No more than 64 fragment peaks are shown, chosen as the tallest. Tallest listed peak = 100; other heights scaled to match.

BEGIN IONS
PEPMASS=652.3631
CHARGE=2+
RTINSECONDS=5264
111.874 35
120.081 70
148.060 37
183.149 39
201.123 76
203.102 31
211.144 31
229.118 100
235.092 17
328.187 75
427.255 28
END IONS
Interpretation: DLVVVPISFVSE [0.85]
Mass error: +3.5 ppm
Explained intensity: 88%
Bonds covered: 5 of 11
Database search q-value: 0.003
From protein: Ferrochelatase (hemH, Q31S00)
Residues: 263-274
Organism: Synechococcus elongatus
Observed mass: 1302.712 Da
Specificity: one end was not made by the enzyme
Order taken from the database: D1-L2, V5-V10
Labelled peaks:
mz,ion
229.118,b2
201.123,a2
328.187,b3
120.081,immonium F
183.149,internal PI-CO
148.060,y1
211.144,internal PI
427.255,b4
235.092,y2

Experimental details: The sample analysed here came from Synechococcus elongatus PCC 7942 = FACHB-805. The digesting enzyme was trypsin. Instrument for these spectra: Q Exactive.